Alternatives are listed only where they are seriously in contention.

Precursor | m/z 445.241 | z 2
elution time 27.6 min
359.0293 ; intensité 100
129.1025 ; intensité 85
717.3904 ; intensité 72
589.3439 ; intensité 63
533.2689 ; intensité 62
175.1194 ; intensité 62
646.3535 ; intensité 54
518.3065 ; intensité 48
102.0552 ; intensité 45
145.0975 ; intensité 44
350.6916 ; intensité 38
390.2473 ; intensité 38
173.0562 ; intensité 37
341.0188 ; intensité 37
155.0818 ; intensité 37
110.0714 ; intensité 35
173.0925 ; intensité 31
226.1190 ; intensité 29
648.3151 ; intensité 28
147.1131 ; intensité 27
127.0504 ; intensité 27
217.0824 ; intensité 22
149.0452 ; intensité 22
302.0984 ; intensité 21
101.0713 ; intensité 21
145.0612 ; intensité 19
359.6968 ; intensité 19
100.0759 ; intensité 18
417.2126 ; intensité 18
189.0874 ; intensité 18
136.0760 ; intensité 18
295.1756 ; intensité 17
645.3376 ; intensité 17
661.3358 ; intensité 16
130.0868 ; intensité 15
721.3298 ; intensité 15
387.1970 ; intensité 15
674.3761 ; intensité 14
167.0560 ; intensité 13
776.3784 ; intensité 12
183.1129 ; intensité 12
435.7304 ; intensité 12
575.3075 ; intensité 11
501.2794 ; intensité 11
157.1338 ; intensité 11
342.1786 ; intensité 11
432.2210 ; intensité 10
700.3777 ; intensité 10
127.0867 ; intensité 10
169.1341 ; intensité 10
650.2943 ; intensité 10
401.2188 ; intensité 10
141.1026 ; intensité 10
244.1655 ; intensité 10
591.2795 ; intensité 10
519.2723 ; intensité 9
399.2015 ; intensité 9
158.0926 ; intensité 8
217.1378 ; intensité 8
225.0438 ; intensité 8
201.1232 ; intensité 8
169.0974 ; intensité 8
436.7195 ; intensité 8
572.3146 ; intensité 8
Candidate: ATALTQER - 99%
Mods: none | Molecular formula: C36H64N12O14 | Bonds covered: 5 of 7 | Protein match: Pre-mRNA-processing factor 19 (A0A8R1WH92) | Order taken from the database: A1-T2, Q6-E7
Interpreted peaks: 101.0713 Q immonium; 102.0552 E immonium; 145.0975 a2; 155.0818 b2-H2O; 158.0926 y1-NH3; 173.0925 b2; 175.1194 y1; 226.1190 b3-H2O; 432.2210 y3; 533.2689 y4; 646.3535 y5; 717.3904 y6

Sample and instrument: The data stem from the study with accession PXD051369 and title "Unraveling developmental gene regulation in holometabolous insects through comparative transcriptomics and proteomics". The biological material was derived from Bombyx mori. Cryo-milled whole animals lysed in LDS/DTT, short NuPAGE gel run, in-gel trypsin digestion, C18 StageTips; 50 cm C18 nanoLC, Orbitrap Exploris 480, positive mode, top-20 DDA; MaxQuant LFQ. The proteins were cleaved with trypsin. For these measurements the instrument was Orbitrap Exploris 480 and fragmentation was done by HCD.